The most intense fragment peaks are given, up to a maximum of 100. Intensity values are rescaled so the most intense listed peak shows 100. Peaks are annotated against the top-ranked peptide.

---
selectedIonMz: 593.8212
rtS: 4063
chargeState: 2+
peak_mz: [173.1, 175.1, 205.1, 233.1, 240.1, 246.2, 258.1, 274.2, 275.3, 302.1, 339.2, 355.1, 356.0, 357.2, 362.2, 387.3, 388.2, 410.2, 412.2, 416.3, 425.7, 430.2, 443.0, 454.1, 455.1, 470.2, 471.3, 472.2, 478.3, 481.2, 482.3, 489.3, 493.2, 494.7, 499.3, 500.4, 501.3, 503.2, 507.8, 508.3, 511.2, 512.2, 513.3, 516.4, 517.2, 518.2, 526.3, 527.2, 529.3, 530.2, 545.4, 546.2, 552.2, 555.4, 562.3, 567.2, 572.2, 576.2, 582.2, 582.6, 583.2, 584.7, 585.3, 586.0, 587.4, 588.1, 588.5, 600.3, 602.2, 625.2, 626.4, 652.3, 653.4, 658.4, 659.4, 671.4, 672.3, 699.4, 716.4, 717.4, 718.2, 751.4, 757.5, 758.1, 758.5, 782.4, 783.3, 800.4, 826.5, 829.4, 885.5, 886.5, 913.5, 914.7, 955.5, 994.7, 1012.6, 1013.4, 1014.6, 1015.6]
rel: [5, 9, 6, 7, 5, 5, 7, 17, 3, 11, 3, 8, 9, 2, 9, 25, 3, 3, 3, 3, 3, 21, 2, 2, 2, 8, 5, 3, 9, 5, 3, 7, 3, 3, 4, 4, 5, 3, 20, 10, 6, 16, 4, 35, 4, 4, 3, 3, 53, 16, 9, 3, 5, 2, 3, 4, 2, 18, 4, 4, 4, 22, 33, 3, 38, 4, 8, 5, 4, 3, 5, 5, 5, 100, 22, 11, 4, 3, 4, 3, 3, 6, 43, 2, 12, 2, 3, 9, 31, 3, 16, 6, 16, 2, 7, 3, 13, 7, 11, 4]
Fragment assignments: b2 = 173.1, y1 = 175.1, y2 = 274.2, b3 = 302.1, y3 = 387.3, y3 isotope = 388.2, b4-18 = 412.2, b4 = 430.2, a5 = 501.3, y9^2+ = 507.8, b5-17 = 512.2, b5-17 isotope = 513.3, y4 = 516.4, y4 isotope = 517.2, b5 = 529.3, b5 isotope = 530.2, b6-18 = 582.2, prec-18^2+ = 585.3, y5 = 587.4, b6 = 600.3, b7-18 = 653.4, y6 = 658.4, y6 isotope = 659.4, b7 = 671.4, b7 isotope = 672.3, y7 = 757.5, b8-18 = 782.4, b8 = 800.4, y8 = 885.5, y8 isotope = 886.5, b9 = 913.5, b9 isotope = 914.7, b10-18 = 994.7, b10 = 1012.6, b10 isotope = 1013.4, y9 = 1014.6, y9 isotope = 1015.6
Proposed sequence: TAEQVAAEIVR
Certainty: 0.99
Modified residues: none
Molecular formula: C50H87N15O18
Mass error: -6.3 ppm
Cleavages seen: 9 of 10
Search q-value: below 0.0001
Protein: BSD domain-containing protein (AB1Y20_009039, A0AB34K322)
Residues: 191-201
Measured neutral mass: 1185.628 Da

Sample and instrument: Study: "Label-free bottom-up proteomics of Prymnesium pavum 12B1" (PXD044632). The biological material was derived from Prymnesium parvum. The sample: strain: 12B1; material: lyophilized cell pellet; extract: tryptic peptides (urea/SDS lysate). The digestion used trypsin. Instrument and fragmentation method: Orbitrap Fusion, CID. Fragments were measured at unit resolution, so match them within 0.5 m/z.